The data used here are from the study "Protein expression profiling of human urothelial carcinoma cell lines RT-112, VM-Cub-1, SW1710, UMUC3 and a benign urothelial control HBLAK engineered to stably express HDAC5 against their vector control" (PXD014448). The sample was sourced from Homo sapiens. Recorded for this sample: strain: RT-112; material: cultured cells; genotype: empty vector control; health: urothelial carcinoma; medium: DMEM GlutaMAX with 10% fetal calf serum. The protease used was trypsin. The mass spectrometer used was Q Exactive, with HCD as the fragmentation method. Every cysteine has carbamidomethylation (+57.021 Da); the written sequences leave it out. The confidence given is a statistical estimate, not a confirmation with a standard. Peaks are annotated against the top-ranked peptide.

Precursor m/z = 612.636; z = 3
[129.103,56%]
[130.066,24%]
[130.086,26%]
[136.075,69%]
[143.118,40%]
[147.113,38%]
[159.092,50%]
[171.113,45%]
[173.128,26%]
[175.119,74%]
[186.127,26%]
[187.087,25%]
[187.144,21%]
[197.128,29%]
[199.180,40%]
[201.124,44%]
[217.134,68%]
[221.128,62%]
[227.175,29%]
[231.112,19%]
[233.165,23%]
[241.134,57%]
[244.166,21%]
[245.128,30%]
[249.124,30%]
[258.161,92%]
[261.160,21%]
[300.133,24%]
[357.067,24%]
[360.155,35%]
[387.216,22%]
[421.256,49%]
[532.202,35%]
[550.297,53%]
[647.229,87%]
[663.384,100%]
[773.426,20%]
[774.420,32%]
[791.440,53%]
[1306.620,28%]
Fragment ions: 175.119 [y1 +R], 421.256 [y3 +FV], 550.297 [y4 +E], 663.384 [y5 +L], 791.440 [y6 +Q], 1306.620 [y11], 773.426 [y6-H2O], 774.420 [y6-NH3], 387.216 [y6-H2O 2+], 258.161 [a2], 360.155 [internal-PFD], 532.202 [internal-PFDGD], 647.229 [internal-PFDGDD], 159.092 [immonium W]
Putative peptide: WVPFDGDDIQLEFVR
Match confidence: 0.90
Alternative assignments: none found
Elemental formula: C86H122N20O25
Theoretical neutral mass: 1834.8890 Da
Taxon: Homo sapiens
Precursor neutral mass: 1834.886 Da